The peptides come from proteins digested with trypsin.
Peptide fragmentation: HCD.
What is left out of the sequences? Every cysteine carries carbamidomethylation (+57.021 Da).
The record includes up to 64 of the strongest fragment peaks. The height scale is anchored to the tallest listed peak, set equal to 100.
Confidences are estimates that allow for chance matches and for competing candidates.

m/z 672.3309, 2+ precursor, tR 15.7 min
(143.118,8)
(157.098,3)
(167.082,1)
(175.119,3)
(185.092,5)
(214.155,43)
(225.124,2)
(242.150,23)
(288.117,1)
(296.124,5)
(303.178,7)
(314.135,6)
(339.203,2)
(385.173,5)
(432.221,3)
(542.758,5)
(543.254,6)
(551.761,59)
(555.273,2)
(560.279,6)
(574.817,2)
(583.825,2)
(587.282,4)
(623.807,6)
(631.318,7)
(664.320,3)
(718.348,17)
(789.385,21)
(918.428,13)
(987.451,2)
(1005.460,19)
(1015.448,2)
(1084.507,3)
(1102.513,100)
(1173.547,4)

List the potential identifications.
[Acetyl]-KAPSEASAQEQR (99%)

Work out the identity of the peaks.
y1 = 175.119 | y2 = 303.178 | y3 = 432.221 | y4 = 560.279 | y5 = 631.318 | y6 = 718.348 | y7 = 789.385 | y8 = 918.428 | y9 = 1005.460 | y10 = 1102.513 | y10^2 = 551.761 | y11 = 1173.547 | y11^2 = 587.282 | b2 = 242.150 | b3 = 339.203 | b5 = 555.273 | y4-NH3 = 543.254 | y9-H2O = 987.451 | y10-H2O = 1084.507 | y10-H2O^2 = 542.758 | b2-NH3 = 225.124 | a1 = 143.118 | a2 = 214.155 | internal-PS-CO = 157.098 | internal-PS-H2O = 167.082 | internal-PS = 185.092 | internal-SEA = 288.117 | internal-PSE-H2O = 296.124 | internal-PSE = 314.135 | internal-APSE = 385.173